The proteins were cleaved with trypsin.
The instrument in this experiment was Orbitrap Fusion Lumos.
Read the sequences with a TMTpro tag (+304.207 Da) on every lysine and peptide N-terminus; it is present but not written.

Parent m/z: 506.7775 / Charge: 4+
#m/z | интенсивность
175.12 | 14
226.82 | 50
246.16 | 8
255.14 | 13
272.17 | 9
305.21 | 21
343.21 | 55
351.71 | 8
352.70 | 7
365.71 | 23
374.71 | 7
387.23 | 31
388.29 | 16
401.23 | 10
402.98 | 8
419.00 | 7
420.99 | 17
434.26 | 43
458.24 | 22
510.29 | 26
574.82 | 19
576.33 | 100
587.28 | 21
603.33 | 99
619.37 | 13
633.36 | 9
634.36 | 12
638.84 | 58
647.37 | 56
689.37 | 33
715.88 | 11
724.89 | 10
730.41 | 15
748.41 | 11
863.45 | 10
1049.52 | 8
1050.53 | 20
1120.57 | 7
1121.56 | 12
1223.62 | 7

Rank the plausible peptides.
1. EAAATAGEKEDAPR	confident, 99%

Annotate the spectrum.
175.12 y1, 255.14 y2-NH3, 272.17 y2, 305.21 whole tag, 343.21 y3, 434.26 b1, 458.24 y4, 510.29 y6++, 574.82 y7++, 576.33 b3, 587.28 y5, 603.33 y8++, 619.37 a4, 638.84 y9++, 647.37 b4, 689.37 y10++, 715.88 y11-H2O++, 724.89 y11++, 730.41 b5-H2O, 748.41 b5